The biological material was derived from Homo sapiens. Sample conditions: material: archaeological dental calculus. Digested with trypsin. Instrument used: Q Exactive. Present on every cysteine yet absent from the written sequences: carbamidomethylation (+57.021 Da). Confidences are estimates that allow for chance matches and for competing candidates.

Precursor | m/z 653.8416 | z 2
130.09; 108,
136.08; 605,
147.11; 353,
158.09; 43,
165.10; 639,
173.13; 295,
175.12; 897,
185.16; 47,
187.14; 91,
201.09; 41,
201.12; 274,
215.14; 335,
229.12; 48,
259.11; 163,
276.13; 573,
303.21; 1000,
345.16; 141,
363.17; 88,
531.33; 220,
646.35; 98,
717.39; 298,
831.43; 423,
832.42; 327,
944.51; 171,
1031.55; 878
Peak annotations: y1-NH3 = 158.09; internal-SL-CO = 173.13; y1 = 175.12; internal-SL = 201.12; internal-DI = 229.12; b2-NH3 = 259.11; b2 = 276.13; y2 = 303.21; b3-H2O = 345.16; b3 = 363.17; y4 = 531.33; y5 = 646.35; y6 = 717.39; y7 = 831.43; y8 = 944.51; y9 = 1031.55
What it could be: {"FQSLNADIN[Deamidated]KR": "99%"}
PTMs: deamidation on N9
Calculated mass: 1305.6677 Da
Matched intensity: 69%
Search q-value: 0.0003
Protein's organism: Homo sapiens
Residues the ladder does not order: F1-Q2, I8-N9